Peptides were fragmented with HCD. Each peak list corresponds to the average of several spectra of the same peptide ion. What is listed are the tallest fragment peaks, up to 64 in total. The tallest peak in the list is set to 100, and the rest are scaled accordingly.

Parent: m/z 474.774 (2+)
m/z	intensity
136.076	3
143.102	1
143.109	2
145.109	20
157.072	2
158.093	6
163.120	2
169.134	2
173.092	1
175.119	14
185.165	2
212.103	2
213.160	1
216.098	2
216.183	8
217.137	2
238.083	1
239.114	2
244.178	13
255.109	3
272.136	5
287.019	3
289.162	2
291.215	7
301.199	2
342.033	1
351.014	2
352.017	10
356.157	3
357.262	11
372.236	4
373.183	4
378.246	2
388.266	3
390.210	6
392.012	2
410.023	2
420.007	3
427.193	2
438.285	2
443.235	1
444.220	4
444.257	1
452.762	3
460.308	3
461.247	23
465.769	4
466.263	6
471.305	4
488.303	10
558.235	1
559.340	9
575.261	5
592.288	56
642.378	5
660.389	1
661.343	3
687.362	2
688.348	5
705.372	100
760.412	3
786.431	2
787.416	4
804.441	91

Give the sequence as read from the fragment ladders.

The neutral mass calculated from the precursor m/z 474.774 and charge 2+ is 947.533 Da.

y fragments, read from the C-terminus, starting with one water and one proton (19.018):
y1 175.119: +156.101 = R
y2 289.162: +114.043 = N
y3 390.210: +101.048 = T
y4 461.247: +71.037 = A
y5 592.288: +131.041 = M
y6 705.372: +113.084 = L/I
Last y -> MH+ (whole peptide): 243.17 = V with the terminal +144.10

b ladder as read from the N-terminus, with a proton (1.007) as the base:
b1 244.178: +243.171 = V with the terminal +144.10
b2 357.262: +113.084 = L/I
b3 488.303: +131.041 = M
b4 559.340: +71.037 = A
b5 660.389: +101.049 = T
From: last b ion; to: whole peptide (MH+ - H2O); difference: 270.14 = a gap that may be N + R (this step gives no order)

It matches (+144.10)-VIMATNR, which is 947.534 Da by calculation. The mass differences alone cannot distinguish L from I.

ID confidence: near certain, 99%
Ions assigned: 175.119: y1, 289.162: y2, 390.210: y3, 461.247: y4, 592.288: y5, 705.372: y6, 244.178: b1, 357.262: b2, 488.303: b3, 559.340: b4, 660.389: b5, 158.093: y1-NH3, 272.136: y2-NH3, 373.183: y3-NH3, 443.235: y4-H2O, 444.220: y4-NH3, 575.261: y5-NH3, 687.362: y6-H2O, 688.348: y6-NH3, 642.378: b5-H2O, 216.183: a1, 460.308: a3, 465.769: p-H2O 2+, 466.263: p-NH3 2+, 173.092: int AT, 216.098: int TN, 145.109: cleaved tag